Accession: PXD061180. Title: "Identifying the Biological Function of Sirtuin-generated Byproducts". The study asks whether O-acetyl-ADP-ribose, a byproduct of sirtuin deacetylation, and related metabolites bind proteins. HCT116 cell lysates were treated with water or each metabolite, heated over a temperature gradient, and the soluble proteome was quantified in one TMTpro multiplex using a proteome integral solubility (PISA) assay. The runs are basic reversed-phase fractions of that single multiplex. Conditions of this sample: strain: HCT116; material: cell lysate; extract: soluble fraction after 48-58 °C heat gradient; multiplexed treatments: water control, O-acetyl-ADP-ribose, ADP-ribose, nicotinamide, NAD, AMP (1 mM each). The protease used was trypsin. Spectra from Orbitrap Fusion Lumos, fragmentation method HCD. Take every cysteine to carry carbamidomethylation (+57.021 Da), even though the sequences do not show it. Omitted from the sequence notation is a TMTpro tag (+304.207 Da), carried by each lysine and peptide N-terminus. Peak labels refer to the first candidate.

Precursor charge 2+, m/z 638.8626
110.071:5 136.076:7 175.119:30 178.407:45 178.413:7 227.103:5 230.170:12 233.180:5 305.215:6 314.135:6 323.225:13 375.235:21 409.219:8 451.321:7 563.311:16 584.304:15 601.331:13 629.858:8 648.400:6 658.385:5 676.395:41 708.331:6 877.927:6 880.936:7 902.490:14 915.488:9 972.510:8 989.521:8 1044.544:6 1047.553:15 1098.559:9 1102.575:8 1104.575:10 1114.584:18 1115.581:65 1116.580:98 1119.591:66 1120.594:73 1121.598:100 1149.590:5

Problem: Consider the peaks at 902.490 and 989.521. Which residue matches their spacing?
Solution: Gap 87.031: serine (S), residue mass 87.032.

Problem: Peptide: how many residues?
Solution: Residues: 10.

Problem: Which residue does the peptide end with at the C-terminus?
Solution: R = arginine.

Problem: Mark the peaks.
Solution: 175.119 (y1+ +R), 375.235 (y3+ +SL), 601.331 (y5+ +PE), 915.488 (y9+), 563.311 (b4+), 676.395 (b5+ +L), 902.490 (b7+ +PE), 989.521 (b8+ +S), 584.304 (y5-NH3+), 658.385 (b5-H2O+), 648.400 (a5+), 629.858 (prec-H2O++), 314.135 (int. PES), 305.215 (whole tag)

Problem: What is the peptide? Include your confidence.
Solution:
1. GGGSLPESLR 0.99